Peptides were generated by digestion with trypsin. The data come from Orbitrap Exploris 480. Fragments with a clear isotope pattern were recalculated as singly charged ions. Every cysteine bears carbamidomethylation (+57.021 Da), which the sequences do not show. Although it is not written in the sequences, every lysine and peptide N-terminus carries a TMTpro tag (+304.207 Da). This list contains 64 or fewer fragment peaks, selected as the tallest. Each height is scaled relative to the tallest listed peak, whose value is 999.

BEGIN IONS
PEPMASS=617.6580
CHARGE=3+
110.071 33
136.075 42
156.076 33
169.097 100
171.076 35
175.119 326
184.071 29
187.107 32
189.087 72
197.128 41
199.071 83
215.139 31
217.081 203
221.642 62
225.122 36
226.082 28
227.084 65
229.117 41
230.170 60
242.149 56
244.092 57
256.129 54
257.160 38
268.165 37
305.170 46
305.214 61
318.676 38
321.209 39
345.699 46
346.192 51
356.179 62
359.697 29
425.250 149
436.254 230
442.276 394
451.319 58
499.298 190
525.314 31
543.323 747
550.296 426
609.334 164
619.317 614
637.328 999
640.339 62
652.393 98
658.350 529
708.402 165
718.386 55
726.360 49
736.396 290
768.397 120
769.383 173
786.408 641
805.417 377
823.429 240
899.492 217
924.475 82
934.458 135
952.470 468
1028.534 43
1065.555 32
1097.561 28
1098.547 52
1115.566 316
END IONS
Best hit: MNSVSELQDTPAVR
Confidence in the match: secure
Modifications: only the fixed ones | Theoretical neutral mass: 1849.9529 Da | Intensity explained: 88% | Order taken from the database: P11-V13
Interpreted peaks: 637.328 b3+ | 543.323 y5+ | 786.408 y7+ | 619.317 b3-H2O+ | 658.350 y6+ | 952.470 b6+ | 550.296 b2+ | 442.276 y4+ | 805.417 b5-H2O+ | 175.119 y1+ | 1115.566 y10+ | 736.396 b4+ | 823.429 b5+ | 436.254 b1+ | 899.492 y8+ | 217.081 int. SE | 769.383 y7-NH3+ | 708.402 a4+ | 609.334 a3+ | 425.250 y4-NH3+ | 934.458 b6-H2O+ | 768.397 y7-H2O+ | 169.097 int. PA | 199.071 int. SE-H2O | 924.475 a6+ | 189.087 int. SE-CO | 221.642 y4++ | 640.339 y6-H2O+ | 305.214 intact tag | 244.092 int. QD | 242.149 int. LQ | 718.386 b4-H2O+ | 1098.547 y10-NH3+ | 1028.534 y9+ | 257.160 y2-NH3+ | 268.165 int. PAV | 1065.555 b7+ | 187.107 int. SV | 525.314 y5-H2O+ | 1097.561 y10-H2O+